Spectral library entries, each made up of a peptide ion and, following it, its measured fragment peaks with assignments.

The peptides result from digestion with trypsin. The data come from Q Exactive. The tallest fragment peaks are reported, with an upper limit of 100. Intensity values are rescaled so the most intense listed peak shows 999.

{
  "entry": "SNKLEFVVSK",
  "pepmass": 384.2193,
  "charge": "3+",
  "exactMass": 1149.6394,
  "msms": [[153.101,25],[156.101,78],[157.060,60],[157.133,466],[158.091,53],[159.075,57],[159.112,54],[171.112,59],[171.148,73],[172.070,25],[173.127,154],[175.118,215],[181.096,29],[183.112,66],[183.148,53],[185.127,134],[187.106,55],[197.127,71],[198.123,29],[199.106,46],[199.142,49],[201.122,999],[202.080,68,"b2"],[208.135,26],[209.091,86],[215.138,53],[216.133,184,"y2-H2O"],[217.096,53],[219.148,182],[221.090,44],[226.117,146],[226.152,85],[227.117,73],[229.117,55],[231.112,26],[234.143,868,"y2"],[242.184,78],[244.164,64],[246.155,28],[247.143,94],[249.157,29],[251.101,64],[253.089,39],[255.112,103],[260.195,549],[272.170,210],[277.117,27],[279.095,126],[295.138,29],[304.128,28],[310.176,75],[312.170,27],[313.147,78,"b3-NH3"],[315.202,45,"y3-H2O"],[322.137,232],[330.175,89,"b3"],[333.211,567,"y3"],[339.202,65],[351.698,155],[356.226,59,"internal-NKL"],[375.230,192],[390.202,29,"internal-LEF"],[398.236,43],[400.191,61],[407.182,50],[408.223,73],[415.199,41],[423.256,72],[425.247,119,"b4-H2O"],[426.237,66],[427.301,55],[432.282,206,"y4"],[436.221,28],[441.208,51],[443.259,106,"b4"],[454.226,141],[455.293,53],[480.280,109],[504.290,83],[505.280,26],[518.292,49,"internal-KLEF"],[522.299,96],[538.283,342],[545.309,48],[555.274,68,"b5-NH3"],[567.308,56],[568.294,53],[572.299,158,"b5"],[579.346,98,"y5"],[581.326,398],[591.311,75],[603.348,36],[619.355,109],[674.345,25],[691.371,26,"a6"],[702.342,46,"b6-NH3"],[708.388,56,"y6"],[719.363,107,"b6"],[790.344,171],[821.469,71,"y7"]]
}
Confidence in the match: confident, 99%